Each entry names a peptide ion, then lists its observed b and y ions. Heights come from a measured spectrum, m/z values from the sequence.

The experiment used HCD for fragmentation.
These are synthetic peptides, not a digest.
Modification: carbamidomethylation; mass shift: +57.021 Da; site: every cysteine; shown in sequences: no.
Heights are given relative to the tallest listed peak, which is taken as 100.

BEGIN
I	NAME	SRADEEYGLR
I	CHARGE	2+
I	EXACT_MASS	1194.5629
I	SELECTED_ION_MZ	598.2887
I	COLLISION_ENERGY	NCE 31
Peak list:
1) m/z 175.119, abundance 87, id y1
2) m/z 244.140, abundance 26, id b2
3) m/z 288.203, abundance 5, id y2
4) m/z 315.178, abundance 6, id b3
5) m/z 345.224, abundance 15, id y3
6) m/z 426.180, abundance 3, id b7^2
7) m/z 430.204, abundance 100, id b4
8) m/z 454.691, abundance 5, id b8^2
9) m/z 508.288, abundance 92, id y4
10) m/z 511.233, abundance 1, id b9^2
11) m/z 554.773, abundance 10, id y9^2
12) m/z 559.247, abundance 34, id b5
13) m/z 637.330, abundance 43, id y5
14) m/z 688.290, abundance 74, id b6
15) m/z 766.373, abundance 80, id y6
16) m/z 851.353, abundance 19, id b7
17) m/z 881.400, abundance 29, id y7
18) m/z 908.374, abundance 51, id b8
19) m/z 952.437, abundance 76, id y8
20) m/z 1021.458, abundance 37, id b9
END

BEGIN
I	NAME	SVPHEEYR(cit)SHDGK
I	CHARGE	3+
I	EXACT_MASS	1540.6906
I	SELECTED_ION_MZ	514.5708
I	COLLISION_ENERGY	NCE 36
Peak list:
1) m/z 147.113, abundance 8, id y1
2) m/z 187.108, abundance 37, id b2
3) m/z 204.134, abundance 56, id y2
4) m/z 228.614, abundance 7, id y4^2
5) m/z 272.130, abundance 28, id y5^2
6) m/z 319.161, abundance 41, id y3
7) m/z 432.204, abundance 7, id y7^2
8) m/z 456.220, abundance 31, id y4
9) m/z 496.725, abundance 1, id y8^2
10) m/z 543.252, abundance 100, id y5
11) m/z 561.247, abundance 1, id y9^2
12) m/z 629.776, abundance 13, id y10^2
13) m/z 669.789, abundance 24, id b11^2
14) m/z 678.302, abundance 8, id y11^2
15) m/z 679.305, abundance 4, id b6
16) m/z 700.337, abundance 3, id y6
17) m/z 863.401, abundance 3, id y7
18) m/z 992.443, abundance 3, id y8
19) m/z 1121.486, abundance 6, id y9
END

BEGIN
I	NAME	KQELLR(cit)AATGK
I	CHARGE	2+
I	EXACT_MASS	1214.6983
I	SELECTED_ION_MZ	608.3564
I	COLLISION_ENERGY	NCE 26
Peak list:
1) m/z 147.113, abundance 20, id y1
2) m/z 204.134, abundance 57, id y2
3) m/z 257.161, abundance 33, id b2
4) m/z 305.182, abundance 57, id y3
5) m/z 376.219, abundance 37, id y4
6) m/z 386.203, abundance 24, id b3
7) m/z 420.751, abundance 6, id b7^2
8) m/z 447.256, abundance 100, id y5
9) m/z 499.287, abundance 22, id b4
10) m/z 506.793, abundance 4, id b9^2
11) m/z 535.304, abundance 53, id b10^2
12) m/z 544.309, abundance 49, id y10^2
13) m/z 604.341, abundance 49, id y6
14) m/z 612.372, abundance 41, id b5
15) m/z 717.425, abundance 39, id y7
16) m/z 769.457, abundance 8, id b6
17) m/z 830.509, abundance 33, id y8
18) m/z 840.494, abundance 10, id b7
19) m/z 911.531, abundance 18, id b8
20) m/z 959.552, abundance 84, id y9
21) m/z 1012.579, abundance 18, id b9
22) m/z 1069.600, abundance 10, id b10
23) m/z 1087.611, abundance 84, id y10
END

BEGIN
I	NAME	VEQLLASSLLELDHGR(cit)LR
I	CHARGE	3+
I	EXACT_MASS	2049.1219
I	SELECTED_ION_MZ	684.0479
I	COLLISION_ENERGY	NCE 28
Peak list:
1) m/z 175.119, abundance 4, id y1
2) m/z 229.118, abundance 35, id b2
3) m/z 288.203, abundance 4, id y2
4) m/z 357.177, abundance 48, id b3
5) m/z 470.261, abundance 18, id b4
6) m/z 498.765, abundance 2, id y8^2
7) m/z 502.310, abundance 9, id y4
8) m/z 555.307, abundance 10, id y9^2
9) m/z 583.345, abundance 8, id b5
10) m/z 611.849, abundance 7, id y10^2
11) m/z 639.369, abundance 15, id y5
12) m/z 654.382, abundance 2, id b6
13) m/z 655.365, abundance 15, id y11^2
14) m/z 698.881, abundance 56, id y12^2
15) m/z 734.399, abundance 100, id y13^2
16) m/z 754.395, abundance 11, id y6
17) m/z 790.941, abundance 75, id y14^2
18) m/z 847.483, abundance 44, id y15^2
19) m/z 867.480, abundance 11, id y7
20) m/z 911.513, abundance 29, id y16^2
21) m/z 976.034, abundance 7, id y17^2
22) m/z 996.522, abundance 12, id y8
23) m/z 1109.606, abundance 9, id y9
24) m/z 1222.690, abundance 2, id y10
25) m/z 1309.722, abundance 2, id y11
26) m/z 1467.791, abundance 2, id y13
END

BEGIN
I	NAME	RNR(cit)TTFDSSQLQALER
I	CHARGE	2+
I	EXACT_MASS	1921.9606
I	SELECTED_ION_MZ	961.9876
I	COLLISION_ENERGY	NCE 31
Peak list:
1) m/z 175.119, abundance 42, id y1
2) m/z 271.151, abundance 4, id b2
3) m/z 428.236, abundance 3, id b3
4) m/z 488.283, abundance 4, id y4
5) m/z 753.868, abundance 7, id b13^2
6) m/z 777.400, abundance 3, id b6
7) m/z 857.484, abundance 2, id y7
8) m/z 892.427, abundance 73, id b7
9) m/z 1031.548, abundance 100, id y9
10) m/z 1146.575, abundance 3, id y10
11) m/z 1194.550, abundance 3, id b10
12) m/z 1307.634, abundance 4, id b11
13) m/z 1394.691, abundance 4, id y12
14) m/z 1435.692, abundance 4, id b12
15) m/z 1495.739, abundance 11, id y13
16) m/z 1748.856, abundance 4, id b15
17) m/z 1766.867, abundance 3, id y15
END

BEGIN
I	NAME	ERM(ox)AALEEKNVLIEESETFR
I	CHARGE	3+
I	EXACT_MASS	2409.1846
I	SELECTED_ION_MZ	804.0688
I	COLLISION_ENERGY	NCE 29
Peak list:
1) m/z 423.235, abundance 6, id y3
2) m/z 552.278, abundance 6, id y4
3) m/z 575.261, abundance 5, id b5
4) m/z 594.788, abundance 44, id b10^2
5) m/z 639.310, abundance 24, id y5
6) m/z 644.322, abundance 54, id b11^2
7) m/z 668.841, abundance 6, id y11^2
8) m/z 688.345, abundance 29, id b6
9) m/z 700.864, abundance 29, id b12^2
10) m/z 757.406, abundance 6, id b13^2
11) m/z 768.352, abundance 30, id y6
12) m/z 797.410, abundance 9, id y13^2
13) m/z 817.387, abundance 30, id b7
14) m/z 897.395, abundance 89, id y7
15) m/z 946.430, abundance 40, id b8
16) m/z 1010.479, abundance 100, id y8
17) m/z 1074.525, abundance 25, id b9
18) m/z 1123.563, abundance 88, id y9
19) m/z 1222.631, abundance 30, id y10
20) m/z 1336.674, abundance 32, id y11
END

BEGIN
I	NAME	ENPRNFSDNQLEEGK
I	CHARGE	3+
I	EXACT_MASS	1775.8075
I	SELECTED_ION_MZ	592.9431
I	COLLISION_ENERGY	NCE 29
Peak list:
1) m/z 147.113, abundance 8, id y1
2) m/z 204.134, abundance 21, id y2
3) m/z 244.093, abundance 27, id b2
4) m/z 333.177, abundance 8, id y3
5) m/z 462.219, abundance 37, id y4
6) m/z 575.304, abundance 37, id y5
7) m/z 703.362, abundance 21, id y6
8) m/z 767.368, abundance 100, id y13^2
9) m/z 817.405, abundance 12, id y7
10) m/z 932.432, abundance 38, id y8
11) m/z 1019.464, abundance 12, id y9
END

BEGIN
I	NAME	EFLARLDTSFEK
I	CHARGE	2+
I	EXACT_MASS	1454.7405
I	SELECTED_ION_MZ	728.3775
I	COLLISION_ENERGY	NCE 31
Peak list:
1) m/z 147.113, abundance 98, id y1
2) m/z 276.155, abundance 58, id y2
3) m/z 277.118, abundance 39, id b2
4) m/z 390.202, abundance 11, id b3
5) m/z 423.224, abundance 33, id y3
6) m/z 473.753, abundance 2, id b8^2
7) m/z 510.256, abundance 19, id y4
8) m/z 517.269, abundance 4, id b9^2
9) m/z 533.780, abundance 2, id y9^2
10) m/z 590.322, abundance 18, id y10^2
11) m/z 611.304, abundance 80, id y5
12) m/z 617.341, abundance 12, id b5
13) m/z 655.325, abundance 4, id b11^2
14) m/z 663.856, abundance 52, id y11^2
15) m/z 726.330, abundance 11, id y6
16) m/z 730.425, abundance 7, id b6
17) m/z 839.415, abundance 15, id y7
18) m/z 845.452, abundance 97, id b7
19) m/z 946.499, abundance 26, id b8
20) m/z 995.516, abundance 7, id y8
21) m/z 1033.531, abundance 69, id b9
22) m/z 1066.553, abundance 15, id y9
23) m/z 1179.637, abundance 17, id y10
24) m/z 1180.600, abundance 89, id b10
25) m/z 1309.642, abundance 100, id b11
END

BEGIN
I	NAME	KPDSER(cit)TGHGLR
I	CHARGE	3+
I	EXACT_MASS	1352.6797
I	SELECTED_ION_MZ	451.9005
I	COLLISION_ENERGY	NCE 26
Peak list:
1) m/z 175.119, abundance 7, id y1
2) m/z 226.155, abundance 13, id b2
3) m/z 241.645, abundance 29, id y4^2
4) m/z 270.156, abundance 13, id y5^2
5) m/z 288.203, abundance 2, id y2
6) m/z 320.680, abundance 100, id y6^2
7) m/z 341.182, abundance 7, id b3
8) m/z 345.224, abundance 35, id y3
9) m/z 357.674, abundance 3, id b6^2
10) m/z 399.222, abundance 3, id y7^2
11) m/z 463.744, abundance 1, id y8^2
12) m/z 482.283, abundance 20, id y4
13) m/z 505.239, abundance 4, id b9^2
14) m/z 507.260, abundance 11, id y9^2
15) m/z 539.305, abundance 30, id y5
16) m/z 557.257, abundance 18, id b5
17) m/z 564.773, abundance 19, id y10^2
18) m/z 613.300, abundance 90, id y11^2
19) m/z 640.353, abundance 51, id y6
20) m/z 714.342, abundance 2, id b6
21) m/z 797.438, abundance 3, id y7
22) m/z 872.411, abundance 1, id b8
23) m/z 1013.512, abundance 2, id y9
END

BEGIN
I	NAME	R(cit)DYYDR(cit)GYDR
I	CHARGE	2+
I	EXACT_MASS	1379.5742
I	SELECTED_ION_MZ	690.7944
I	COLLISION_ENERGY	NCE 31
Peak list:
1) m/z 175.119, abundance 23, id y1
2) m/z 273.119, abundance 12, id b2
3) m/z 290.146, abundance 13, id y2
4) m/z 436.183, abundance 11, id b3
5) m/z 453.209, abundance 11, id y3
6) m/z 464.693, abundance 4, id b7^2
7) m/z 473.207, abundance 6, id y7^2
8) m/z 510.231, abundance 100, id y4
9) m/z 546.225, abundance 10, id b8^2
10) m/z 554.738, abundance 6, id y8^2
11) m/z 603.739, abundance 1, id b9^2
12) m/z 667.316, abundance 27, id y5
13) m/z 782.343, abundance 50, id y6
14) m/z 928.380, abundance 48, id b7
15) m/z 945.406, abundance 41, id y7
16) m/z 1091.443, abundance 17, id b8
17) m/z 1108.469, abundance 14, id y8
18) m/z 1206.470, abundance 9, id b9
19) m/z 1223.496, abundance 7, id y9
END